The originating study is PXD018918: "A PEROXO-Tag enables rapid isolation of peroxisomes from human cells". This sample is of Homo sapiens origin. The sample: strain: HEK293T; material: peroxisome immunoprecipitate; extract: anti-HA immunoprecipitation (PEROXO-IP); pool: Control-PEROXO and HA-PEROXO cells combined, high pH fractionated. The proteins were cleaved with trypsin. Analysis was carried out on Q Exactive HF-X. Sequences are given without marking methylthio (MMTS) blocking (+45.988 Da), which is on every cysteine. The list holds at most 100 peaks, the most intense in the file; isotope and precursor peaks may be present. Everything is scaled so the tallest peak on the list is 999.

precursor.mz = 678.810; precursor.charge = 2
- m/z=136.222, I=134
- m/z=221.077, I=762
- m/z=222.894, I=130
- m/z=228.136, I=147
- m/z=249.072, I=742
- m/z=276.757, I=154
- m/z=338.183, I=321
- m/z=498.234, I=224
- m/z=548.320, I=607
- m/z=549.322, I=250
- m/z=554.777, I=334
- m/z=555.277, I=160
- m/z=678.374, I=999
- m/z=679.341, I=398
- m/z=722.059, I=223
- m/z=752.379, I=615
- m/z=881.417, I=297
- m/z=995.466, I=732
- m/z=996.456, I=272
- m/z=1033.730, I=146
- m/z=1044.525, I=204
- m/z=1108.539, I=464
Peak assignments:
| m/z | ion |
|---|---|
| 338.183 | y2 +YR |
| 548.320 | y4 +PI |
| 752.379 | y6 +GM[Oxidation] |
| 881.417 | y7 +E |
| 995.466 | y8 +N |
| 498.234 | y8++ |
| 1108.539 | y9 +L |
| 554.777 | y9++ |
| 249.072 | b2 +CV |
| 221.077 | a2 |
| 228.136 | int LN |
| 549.322 | y4 M+1 |
| 555.277 | y9++ M+1 |
Candidate sequences: {"CVLNEGM[Oxidation]PIYR": "firm"}
Modifications: oxidation on M7
Theoretical neutral mass: 1355.6036 Da
Intensity explained: 68%
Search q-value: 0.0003
Protein: DnaJ homolog subfamily A member 1 (DNAJA1, P31689)
Position in protein: 302-312
Stretches of unproven order: C1-V2, G6-M7, P8-I9, Y10-R11